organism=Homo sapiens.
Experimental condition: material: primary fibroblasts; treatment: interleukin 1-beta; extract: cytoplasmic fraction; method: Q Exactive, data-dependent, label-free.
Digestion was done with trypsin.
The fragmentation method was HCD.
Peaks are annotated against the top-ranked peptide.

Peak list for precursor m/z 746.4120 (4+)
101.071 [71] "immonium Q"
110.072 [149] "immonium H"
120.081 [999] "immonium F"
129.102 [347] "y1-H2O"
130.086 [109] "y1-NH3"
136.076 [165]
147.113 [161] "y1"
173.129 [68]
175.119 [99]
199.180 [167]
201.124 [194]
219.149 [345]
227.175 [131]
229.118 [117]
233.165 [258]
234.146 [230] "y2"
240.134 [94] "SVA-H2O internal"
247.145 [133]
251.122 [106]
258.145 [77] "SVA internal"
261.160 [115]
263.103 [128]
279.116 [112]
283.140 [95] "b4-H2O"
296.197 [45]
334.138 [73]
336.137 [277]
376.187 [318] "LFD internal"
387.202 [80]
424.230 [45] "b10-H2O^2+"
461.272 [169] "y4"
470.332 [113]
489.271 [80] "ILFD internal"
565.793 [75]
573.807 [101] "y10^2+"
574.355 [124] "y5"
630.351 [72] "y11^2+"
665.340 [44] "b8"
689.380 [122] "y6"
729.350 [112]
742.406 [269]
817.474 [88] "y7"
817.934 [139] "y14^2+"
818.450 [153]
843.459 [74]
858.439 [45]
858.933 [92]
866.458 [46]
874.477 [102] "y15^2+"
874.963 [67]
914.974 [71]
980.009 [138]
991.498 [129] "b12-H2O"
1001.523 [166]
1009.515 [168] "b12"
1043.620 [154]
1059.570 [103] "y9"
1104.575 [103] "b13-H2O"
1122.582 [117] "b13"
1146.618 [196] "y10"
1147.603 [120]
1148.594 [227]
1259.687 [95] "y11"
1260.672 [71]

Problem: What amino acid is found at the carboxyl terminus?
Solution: Lysine, i.e. K.

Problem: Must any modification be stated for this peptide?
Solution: No, none.

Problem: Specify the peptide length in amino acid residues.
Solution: The peptide has 29 residues.

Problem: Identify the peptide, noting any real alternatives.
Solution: GGVSVAGHSLGSLILFDILSNQKDLNLSK (confidence 99%)